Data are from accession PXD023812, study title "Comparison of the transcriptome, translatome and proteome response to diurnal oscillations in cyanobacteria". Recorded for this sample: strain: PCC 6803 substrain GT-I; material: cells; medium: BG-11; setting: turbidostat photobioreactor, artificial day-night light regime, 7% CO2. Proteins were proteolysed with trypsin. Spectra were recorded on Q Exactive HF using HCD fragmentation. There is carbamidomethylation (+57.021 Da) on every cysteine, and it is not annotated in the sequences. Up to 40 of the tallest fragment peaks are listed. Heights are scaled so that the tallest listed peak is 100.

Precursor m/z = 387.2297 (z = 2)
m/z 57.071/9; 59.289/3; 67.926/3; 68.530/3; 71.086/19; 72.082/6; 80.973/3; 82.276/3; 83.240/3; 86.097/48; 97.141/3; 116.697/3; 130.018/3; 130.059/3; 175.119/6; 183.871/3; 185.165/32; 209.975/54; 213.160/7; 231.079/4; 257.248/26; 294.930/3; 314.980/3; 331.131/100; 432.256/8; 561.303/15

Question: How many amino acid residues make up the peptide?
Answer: The peptide is 7 residues long.

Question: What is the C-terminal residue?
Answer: Arginine, written R.

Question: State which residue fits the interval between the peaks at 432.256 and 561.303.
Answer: A gap of 129.047 fits glutamate (E), residue mass 129.043.

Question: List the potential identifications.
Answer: IVESAVR [90%]

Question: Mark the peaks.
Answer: 72.082 = immonium V, 86.097 = immonium L/I, 175.119 = y1+, 185.165 = a2+, 213.160 = b2+, 432.256 = y4+, 561.303 = y5+

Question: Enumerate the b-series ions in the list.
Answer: b2.

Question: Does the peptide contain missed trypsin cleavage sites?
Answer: Count: 0.

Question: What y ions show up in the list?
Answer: y1, y4 and y5.